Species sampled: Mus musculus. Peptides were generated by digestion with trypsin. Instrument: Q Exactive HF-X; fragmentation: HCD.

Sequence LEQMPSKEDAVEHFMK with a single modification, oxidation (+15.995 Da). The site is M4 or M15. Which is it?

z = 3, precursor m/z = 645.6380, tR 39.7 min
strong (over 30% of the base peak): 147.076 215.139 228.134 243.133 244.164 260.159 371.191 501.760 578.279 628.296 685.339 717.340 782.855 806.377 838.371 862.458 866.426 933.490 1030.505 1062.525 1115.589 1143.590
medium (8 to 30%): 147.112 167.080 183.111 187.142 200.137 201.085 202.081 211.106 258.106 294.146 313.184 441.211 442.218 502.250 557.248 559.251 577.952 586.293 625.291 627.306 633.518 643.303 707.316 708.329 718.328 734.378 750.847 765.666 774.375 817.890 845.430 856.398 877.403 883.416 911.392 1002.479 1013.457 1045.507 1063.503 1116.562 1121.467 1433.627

Looking at y4 at 578.279, y12^2+ at 717.340 and y6 at 806.377, the match is with M15, not with M4. The answer is M15, corresponding to LEQMPSKEDAVEHFM[Oxidation]K.

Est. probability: 0.99
Peak labels: 147.112 y1; 215.139 a2; 243.133 b2; 294.146 y2; 313.184 int. PSK; 371.191 b3; 441.211 y3; 578.279 y4; 625.291 y10^2+; 628.296 int. PSKEDA; 685.339 y12-CH4SO^2+; 707.316 y5; 708.329 y12-H2O^2+; 717.340 y12^2+; 782.855 y13^2+; 806.377 y6; 838.371 y14-NH3^2+